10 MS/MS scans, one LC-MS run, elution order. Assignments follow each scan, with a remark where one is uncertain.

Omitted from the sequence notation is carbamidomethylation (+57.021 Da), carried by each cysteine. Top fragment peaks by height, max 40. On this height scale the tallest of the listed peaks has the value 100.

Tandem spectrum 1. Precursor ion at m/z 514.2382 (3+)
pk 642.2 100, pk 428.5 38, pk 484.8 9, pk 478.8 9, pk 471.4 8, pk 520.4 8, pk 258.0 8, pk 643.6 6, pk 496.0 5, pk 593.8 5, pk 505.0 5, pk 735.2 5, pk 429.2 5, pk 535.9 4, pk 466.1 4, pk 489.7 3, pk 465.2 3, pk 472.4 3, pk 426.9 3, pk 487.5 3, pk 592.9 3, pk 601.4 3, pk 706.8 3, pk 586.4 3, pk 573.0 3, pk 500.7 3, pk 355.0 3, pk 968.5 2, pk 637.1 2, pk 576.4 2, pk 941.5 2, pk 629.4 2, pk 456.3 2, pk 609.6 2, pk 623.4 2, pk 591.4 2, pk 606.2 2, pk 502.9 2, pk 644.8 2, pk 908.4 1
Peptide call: AGEPFAPGANPM(+31.99)HGR (85%)
Error: +2.5 ppm; Intensity explained: 63%; Bonds covered: 5 of 14; Source protein: Formate acetyltransferase (C8U37_10827, A0A2T5IKY9)
What each peak is: y9 (968.5) | y9(2+) (484.8) | y10(2+) (520.4) | y11(2+) (593.8) | y12(2+) (642.2) | y12(3+) (428.5) | y13(2+) (706.8) | b3 (258.0)

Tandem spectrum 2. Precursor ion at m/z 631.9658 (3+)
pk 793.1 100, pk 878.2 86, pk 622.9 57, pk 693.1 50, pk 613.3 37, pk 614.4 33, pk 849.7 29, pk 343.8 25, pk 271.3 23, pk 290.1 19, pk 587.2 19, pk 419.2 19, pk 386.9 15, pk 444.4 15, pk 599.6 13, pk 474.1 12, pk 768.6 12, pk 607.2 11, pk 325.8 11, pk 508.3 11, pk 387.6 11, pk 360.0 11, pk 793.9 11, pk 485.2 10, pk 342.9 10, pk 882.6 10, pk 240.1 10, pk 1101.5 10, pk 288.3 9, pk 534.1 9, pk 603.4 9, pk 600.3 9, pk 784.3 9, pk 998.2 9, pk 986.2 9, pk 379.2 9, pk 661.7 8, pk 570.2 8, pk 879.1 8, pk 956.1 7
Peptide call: HGIAEERTPEGDDFYR as its M+2 isotope (99%)
Intensity explained: 46%; Bonds covered: 8 of 15; Source protein: Phosphohistidine phosphatase SixA (C8U37_11024, A0A2T5IJW8)
What each peak is: y3 (485.2) | y4 (600.3) | y6(2+) (386.9) | y10(3+) (419.2) | y11(2+) (693.1) | y14(2+) (849.7) | y15(2+) (878.2) | b4 (379.2) | b5 (508.3) | b3-H2O (290.1) | y13(2+) or b7 (793.1)

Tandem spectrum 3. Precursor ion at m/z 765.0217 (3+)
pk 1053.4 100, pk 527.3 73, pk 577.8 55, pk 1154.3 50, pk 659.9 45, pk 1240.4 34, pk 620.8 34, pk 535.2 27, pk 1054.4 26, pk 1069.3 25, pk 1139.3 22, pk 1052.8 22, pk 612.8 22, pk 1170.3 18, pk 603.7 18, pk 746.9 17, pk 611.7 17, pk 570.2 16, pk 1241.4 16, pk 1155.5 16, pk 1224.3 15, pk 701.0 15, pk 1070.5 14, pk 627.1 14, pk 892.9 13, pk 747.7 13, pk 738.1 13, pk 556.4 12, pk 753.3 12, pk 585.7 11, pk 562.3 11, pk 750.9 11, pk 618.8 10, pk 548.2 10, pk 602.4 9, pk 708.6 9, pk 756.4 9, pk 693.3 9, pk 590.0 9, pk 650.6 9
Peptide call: AGKEGM(+31.99)SVTFVTPNEM(+15.99)DYLR (35%)
What each peak is: y8 (1053.4) | y8(2+) (527.3) | y9 (1154.3) | y9(2+) (577.8) | y10(2+) (627.1) | y11(2+) (701.0) | b7 (693.3) | b11 (1139.3) | b11(2+) (570.2) | b12 (1240.4) | b12(2+) (620.8) | y4-H2O (548.2) | b12-H2O(2+) (611.7) | y8 M+1 (1054.4) | y9 M+1 (1155.5) | b12 M+1 (1241.4)

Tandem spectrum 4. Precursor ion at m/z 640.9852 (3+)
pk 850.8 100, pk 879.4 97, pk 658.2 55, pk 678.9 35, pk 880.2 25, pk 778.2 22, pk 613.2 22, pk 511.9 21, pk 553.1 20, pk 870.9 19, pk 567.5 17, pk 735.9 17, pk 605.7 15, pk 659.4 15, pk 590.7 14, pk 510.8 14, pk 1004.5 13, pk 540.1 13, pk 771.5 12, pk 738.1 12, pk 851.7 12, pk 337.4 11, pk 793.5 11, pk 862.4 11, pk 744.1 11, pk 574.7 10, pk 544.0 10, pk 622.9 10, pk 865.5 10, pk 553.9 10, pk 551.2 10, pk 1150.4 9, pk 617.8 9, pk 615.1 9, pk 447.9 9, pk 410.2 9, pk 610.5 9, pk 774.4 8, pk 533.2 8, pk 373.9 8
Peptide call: YGN(+0.98)NDDRADQIGIDLLK (75%); YGNN(+0.98)DDRADQIGIDLLK (20%)
Positional isomers that this scan does not fully resolve.
Source protein: Formate acetyltransferase (C8U37_10827, A0A2T5IKY9)
What each peak is (best match): y6 (658.2) | y7 (771.5) | y12(2+) (678.9) | y14(2+) (793.5) | y15(2+) (850.8) | y16(2+) (879.4) | b9(2+) (511.9) | b10 (1150.4)

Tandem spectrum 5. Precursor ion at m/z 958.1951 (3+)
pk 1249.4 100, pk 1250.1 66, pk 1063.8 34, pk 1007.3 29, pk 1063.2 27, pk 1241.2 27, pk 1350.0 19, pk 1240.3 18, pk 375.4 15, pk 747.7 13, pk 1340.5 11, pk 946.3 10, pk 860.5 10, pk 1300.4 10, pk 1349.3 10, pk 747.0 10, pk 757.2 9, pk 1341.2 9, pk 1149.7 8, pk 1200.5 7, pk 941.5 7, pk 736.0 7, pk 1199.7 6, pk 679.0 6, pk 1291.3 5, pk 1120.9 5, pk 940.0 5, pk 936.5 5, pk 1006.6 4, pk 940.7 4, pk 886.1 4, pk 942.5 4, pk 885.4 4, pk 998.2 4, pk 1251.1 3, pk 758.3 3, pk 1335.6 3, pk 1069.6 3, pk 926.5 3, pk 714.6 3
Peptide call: ASQTQKIPYQLVIGDQELLN(+0.98)GTVTVR (85%)
Error: +10.2 ppm; Intensity explained: 60%; Bonds covered: 10 of 25; Source protein: Threonine--tRNA ligase (thrS, A0A2T5IQX5)
What each peak is: y3 (375.4) | y7 (747.7) | y8 (860.5) | b7 (757.2) | b13(2+) (736.0) | b16(2+) (886.1) | b18(2+) (1007.3) | b19(2+) (1063.8) | b21(2+) (1149.7) | b22(2+) (1200.5) | b23(2+) (1249.4) | b24(2+) (1300.4) | b25(2+) (1350.0) | b17-H2O(2+) (941.5) | b18-H2O(2+) (998.2) | b24-H2O(2+) (1291.3) | b23-NH3(2+) or b23-H2O(2+) (1241.2) | b25-NH3(2+) or b25-H2O(2+) (1341.2)

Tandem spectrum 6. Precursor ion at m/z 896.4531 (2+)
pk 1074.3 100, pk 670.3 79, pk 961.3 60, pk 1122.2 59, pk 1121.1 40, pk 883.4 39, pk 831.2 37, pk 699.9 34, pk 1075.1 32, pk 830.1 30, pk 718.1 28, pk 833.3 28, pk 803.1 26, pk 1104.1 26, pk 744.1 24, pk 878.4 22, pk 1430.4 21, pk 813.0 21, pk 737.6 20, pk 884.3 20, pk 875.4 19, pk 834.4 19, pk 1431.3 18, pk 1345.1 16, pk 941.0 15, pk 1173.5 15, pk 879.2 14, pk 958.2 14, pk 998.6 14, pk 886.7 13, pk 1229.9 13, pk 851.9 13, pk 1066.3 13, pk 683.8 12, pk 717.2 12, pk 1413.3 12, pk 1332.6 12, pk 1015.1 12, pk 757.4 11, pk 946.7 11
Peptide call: DAMEN(+0.98)GVLAGYPLVDVK (70%); DAMENGVLAGYPLVDVK as its M+1 isotope (5%)
Either deamidation, or the instrument picked a heavier isotope.
What each peak is (best match): y6 (670.3) | y7 (833.3) | y9 (961.3) | y10 (1074.3) | y11 (1173.5) | b7 (718.1) | b8 (831.2) | b11 (1122.2) | b13 (1332.6) | b7-H2O (699.9) | y7 M+1 (834.4)

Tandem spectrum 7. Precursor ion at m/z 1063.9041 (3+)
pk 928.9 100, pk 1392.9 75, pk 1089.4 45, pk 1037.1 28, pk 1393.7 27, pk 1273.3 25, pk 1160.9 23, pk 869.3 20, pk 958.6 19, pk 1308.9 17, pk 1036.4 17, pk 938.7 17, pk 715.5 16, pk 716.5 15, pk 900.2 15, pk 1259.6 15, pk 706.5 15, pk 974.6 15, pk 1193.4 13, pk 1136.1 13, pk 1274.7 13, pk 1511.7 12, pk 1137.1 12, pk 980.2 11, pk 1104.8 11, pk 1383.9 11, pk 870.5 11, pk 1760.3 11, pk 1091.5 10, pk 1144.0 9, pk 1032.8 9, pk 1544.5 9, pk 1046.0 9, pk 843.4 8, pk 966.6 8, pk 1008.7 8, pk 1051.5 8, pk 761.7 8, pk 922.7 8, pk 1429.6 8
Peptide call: EYIPAVEAGLRDAMEN(+0.98)GVLAGYPLVDVKAK (80%)
What each peak is: y8 (869.3) | y10 (1089.4) | y12 (1273.3) | y14 (1429.6) | y14(2+) (715.5) | y15 (1544.5) | y18(2+) (938.7) | y24(2+) (1259.6) | y25(2+) (1308.9) | y27(2+) (1392.9) | y27(3+) (928.9) | y28(3+) (966.6) | b18(2+) (958.6) | b22(2+) (1160.9) | y27-H2O(3+) (922.7) | b17-H2O(2+) (900.2) | y8 M+1 (870.5)

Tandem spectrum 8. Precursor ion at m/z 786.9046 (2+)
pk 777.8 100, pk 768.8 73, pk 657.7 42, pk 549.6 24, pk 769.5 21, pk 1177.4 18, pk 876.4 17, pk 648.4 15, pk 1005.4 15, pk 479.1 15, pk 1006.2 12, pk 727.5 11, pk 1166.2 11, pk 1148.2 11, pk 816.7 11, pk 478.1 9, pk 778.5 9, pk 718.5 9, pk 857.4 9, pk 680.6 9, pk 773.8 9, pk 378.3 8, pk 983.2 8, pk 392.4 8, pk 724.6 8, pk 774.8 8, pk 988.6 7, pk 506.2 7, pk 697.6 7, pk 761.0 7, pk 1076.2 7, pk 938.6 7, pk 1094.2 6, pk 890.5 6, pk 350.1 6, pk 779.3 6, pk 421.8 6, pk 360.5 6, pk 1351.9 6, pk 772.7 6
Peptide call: EEHTAEDLVAAFLK (99%)
Error: +7.3 ppm; Intensity explained: 43%; Bonds covered: 7 of 13; Source protein: DEAD-box ATP-dependent RNA helicase CshA (cshA, A0A2T5IF61)
What each peak is: y4 (478.1) | y6 (648.4) | y8 (876.4) | y9 (1005.4) | y11 (1177.4) | y12(2+) (657.7) | b11 (1166.2) | y9-NH3 (988.6) | b4-H2O (479.1) | prec-H2O(2+) (777.8)

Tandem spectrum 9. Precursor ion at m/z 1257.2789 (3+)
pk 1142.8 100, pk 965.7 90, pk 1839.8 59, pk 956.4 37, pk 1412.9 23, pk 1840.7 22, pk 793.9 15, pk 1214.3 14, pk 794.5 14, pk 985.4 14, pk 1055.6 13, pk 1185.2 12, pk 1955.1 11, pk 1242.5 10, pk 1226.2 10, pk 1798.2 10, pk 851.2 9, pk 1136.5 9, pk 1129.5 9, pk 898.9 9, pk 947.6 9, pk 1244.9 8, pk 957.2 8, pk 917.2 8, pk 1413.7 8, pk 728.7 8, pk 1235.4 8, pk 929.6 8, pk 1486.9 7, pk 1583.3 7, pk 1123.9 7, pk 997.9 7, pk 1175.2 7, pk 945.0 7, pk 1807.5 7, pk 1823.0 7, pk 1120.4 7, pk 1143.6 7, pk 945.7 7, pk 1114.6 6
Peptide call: EVDGVRCEPFERVQIDTPEEYMGSVIETISQR as its M+1 isotope (85%)
Intensity explained: 69%; Bonds covered: 11 of 31; Source protein: Large ribosomal subunit assembly factor BipA (bipA, A0A2T5IRC9)
What each peak is: y8 (945.7) | y16 (1839.8) | y17 (1955.1) | y21(2+) (1226.2) | y25(3+) (985.4) | y28(3+) (1123.9) | y29(3+) (1142.8) | y31(3+) (1214.3) | b16(2+) (965.7) | b19(2+) (1129.5) | b27(2+) (1583.3) | b31(2+) (1798.2) | y16-NH3 (1823.0) | b16-H2O(2+) (956.4) | b18-H2O(2+) (1055.6) | y24(2+) or b24(2+) (1412.9) | y16 M+1 (1840.7)

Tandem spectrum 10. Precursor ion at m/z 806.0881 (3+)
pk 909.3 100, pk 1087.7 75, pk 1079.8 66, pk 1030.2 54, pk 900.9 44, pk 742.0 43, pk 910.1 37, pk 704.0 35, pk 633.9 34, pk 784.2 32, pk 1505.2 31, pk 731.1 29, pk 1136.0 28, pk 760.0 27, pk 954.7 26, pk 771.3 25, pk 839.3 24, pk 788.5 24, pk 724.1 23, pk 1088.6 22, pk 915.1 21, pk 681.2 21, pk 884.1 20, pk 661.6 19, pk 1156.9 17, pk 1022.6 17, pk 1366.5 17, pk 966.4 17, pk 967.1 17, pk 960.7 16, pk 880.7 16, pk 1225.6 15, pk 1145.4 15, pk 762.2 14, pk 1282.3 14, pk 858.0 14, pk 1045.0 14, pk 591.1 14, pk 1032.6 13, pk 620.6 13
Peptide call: IEDQLGELAVYDGLKSFYN(+0.98)LK (60%); IEDQ(+0.98)LGELAVYDGLKSFYNLK (5%)
Positional isomers that this scan does not fully resolve.
What each peak is (best match): y13(2+) (760.0) | y16(2+) (909.3) | y17(2+) (966.4) | y18(2+) (1030.2) | y19(2+) (1087.7) | b20(2+) (1136.0)

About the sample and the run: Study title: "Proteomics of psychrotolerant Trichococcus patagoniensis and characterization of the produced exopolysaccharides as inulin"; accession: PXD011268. Taxon: Trichococcus patagoniensis. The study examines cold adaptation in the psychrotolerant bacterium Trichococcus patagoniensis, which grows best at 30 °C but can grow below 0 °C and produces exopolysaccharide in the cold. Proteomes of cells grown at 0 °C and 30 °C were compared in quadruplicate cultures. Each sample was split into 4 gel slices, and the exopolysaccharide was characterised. Conditions of this sample: strain: DSM 18806T; material: cells; treatment: growth at 0 °C; extract: French press lysate, in-gel tryptic digest; fraction: gel slice b. Proteolytic enzyme: trypsin. Acquisition: CID on LTQ Orbitrap. Fragment masses are of low resolution, good to about 0.5 m/z.